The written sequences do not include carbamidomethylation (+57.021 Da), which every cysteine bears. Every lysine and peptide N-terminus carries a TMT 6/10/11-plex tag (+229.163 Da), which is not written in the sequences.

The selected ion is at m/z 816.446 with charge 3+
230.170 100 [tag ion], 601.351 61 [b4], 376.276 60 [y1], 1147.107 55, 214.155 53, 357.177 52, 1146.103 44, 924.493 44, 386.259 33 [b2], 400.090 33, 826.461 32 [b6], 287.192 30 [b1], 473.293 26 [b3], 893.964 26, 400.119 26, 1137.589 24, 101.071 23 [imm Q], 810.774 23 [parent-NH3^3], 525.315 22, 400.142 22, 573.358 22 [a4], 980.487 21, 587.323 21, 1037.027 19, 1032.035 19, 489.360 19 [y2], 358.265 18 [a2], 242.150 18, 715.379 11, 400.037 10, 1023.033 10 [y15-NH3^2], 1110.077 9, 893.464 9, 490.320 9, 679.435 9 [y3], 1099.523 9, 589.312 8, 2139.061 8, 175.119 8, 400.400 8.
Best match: GVSQPQPGRENFQNW(kyn)LK
Certainty: probable
Modified residues: oxidation to kynurenine on W15; Molecular formula: C103[13C]8H173N29[15N]2O31; Calculated mass: 2446.3123 Da; Source protein: Transgelin-2 (Tagln2, Q5XFX0); Residues: 41-57; Organism: Rattus norvegicus; Residues whose order the peaks leave open: P5-Q6, P7-N14

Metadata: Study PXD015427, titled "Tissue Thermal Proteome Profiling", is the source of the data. The sample was obtained from Rattus norvegicus. Proteolysis: trypsin. Instrument used: Q Exactive. Fragmentation used: HCD.